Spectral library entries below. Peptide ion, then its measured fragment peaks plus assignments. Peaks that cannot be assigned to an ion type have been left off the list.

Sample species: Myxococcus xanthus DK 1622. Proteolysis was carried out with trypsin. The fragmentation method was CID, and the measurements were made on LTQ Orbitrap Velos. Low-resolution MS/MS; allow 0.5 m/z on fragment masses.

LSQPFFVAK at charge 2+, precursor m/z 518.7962
218.27 7 y(2)
311.18 10 b(3)-H2O
317.25 6 y(3)
329.26 5 b(3)
418.80 26 y(7)(2+)
447.40 13 y(4)-NH3
448.38 5 y(4)-NH3 13C
509.64 43 precursor-H2O(2+)
708.52 100 y(6)
709.48 15 y(6) 13C
836.54 18 y(7)
837.66 5 y(7) 13C
923.72 9 y(8)
Confidence in the match: 99%

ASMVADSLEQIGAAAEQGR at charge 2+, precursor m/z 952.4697
360.19 6 y(3)
489.28 9 y(4)
560.36 22 y(5)
561.48 6 y(5) 13C
631.38 15 y(6)
632.42 8 y(6) 13C
702.39 16 y(7)
703.43 8 y(7) 13C
759.43 100 y(8)
760.43 59 y(8) 13C
872.50 15 y(9)
1000.54 11 y(10)
1001.64 9 y(10) 13C
1127.67 10 b(11)-H2O
1129.65 14 y(11)
1130.73 9 y(11) 13C
1145.64 21 b(11)
1146.62 18 b(11) 13C
1273.80 9 b(13)
1344.85 15 b(14)
1345.93 8 b(14) 13C
1415.78 9 b(15)
1416.88 8 b(15) 13C
Confidence in the match: 99%

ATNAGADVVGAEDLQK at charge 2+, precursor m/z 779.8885
358.16 10 b(4)
503.25 25 y(4)
583.18 9 b(7)-H2O
601.24 8 b(7)
632.31 26 y(5)
633.29 11 y(5) 13C
683.23 20 b(8)-NH3
684.41 9 b(8)-NH3 13C
700.32 20 b(8)
760.39 100 y(7)
761.45 62 y(7) 13C
771.06 18 precursor-H2O(2+)
799.42 11 b(9)
859.48 59 y(8)
860.45 25 y(8) 13C
958.55 15 y(9)
1056.45 13 b(12)
1073.55 34 y(10)
1074.54 20 y(10) 13C
1144.59 9 y(11)
1201.63 28 y(12)
1202.63 19 y(12) 13C
1284.69 12 b(14)
Confidence in the match: 99%

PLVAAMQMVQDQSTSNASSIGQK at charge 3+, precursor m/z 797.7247
332.12 27 y(3)
532.30 20 y(5)
583.41 15 b(6)
619.39 52 y(6)
690.36 29 y(7)
700.48 28 b(13)(2+)
711.45 26 b(7)
725.77 19 y(14)(2+)
775.44 19 y(15)(2+)
842.50 24 b(8) or b(16)-H2O(2+)
887.16 100 b(17)(2+)
891.47 35 y(9)
892.48 15 y(9) 13C
930.63 18 b(18)(2+)
941.55 46 b(9)
942.63 28 b(9) 13C
992.53 24 y(10)
1021.73 69 b(20)-H2O(2+)
1069.57 29 b(10)
1079.52 22 y(11)
1312.64 17 b(12)
Confidence in the match: 85%

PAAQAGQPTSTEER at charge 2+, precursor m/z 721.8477
351.27 10 b(4)-NH3
368.17 17 b(4)
439.16 13 b(5)
474.24 9 y(8)(2+)
478.35 11 b(6)-H2O
517.18 11 y(4)-NH3
534.41 13 y(4)
606.34 13 b(7)-H2O
607.40 29 b(7)-NH3
608.45 11 b(7)-NH3 13C
624.49 38 b(7)
673.62 15 y(13)(2+)
703.31 69 b(8)-H2O
704.28 100 b(8)-NH3 or y(6)-H2O
819.38 87 y(7)
820.47 41 y(7) 13C
1004.50 37 y(9)
1075.64 26 y(10)
1076.69 15 y(10) 13C
1274.69 10 y(12)
Confidence in the match: 99%

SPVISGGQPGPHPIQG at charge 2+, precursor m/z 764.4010
284.07 21 b(3)
369.28 9 a(4)
397.25 16 b(4) or y(4)-NH3
414.29 6 y(4)
484.30 11 b(5)
622.81 22 y(13)(2+)
648.47 9 y(6)
708.45 21 b(8)-H2O
709.51 9 b(8)-H2O 13C
726.43 59 b(8)
727.35 30 b(8) 13C
802.50 100 y(8)
803.49 36 y(8) 13C
987.51 11 y(10)
1044.61 32 y(11)
1045.60 15 y(11) 13C
1114.59 12 b(12)
1131.62 62 y(12)
1132.63 30 y(12) 13C
1244.71 26 y(13)
1245.69 12 y(13) 13C
1324.87 6 b(14)
Confidence in the match: 99%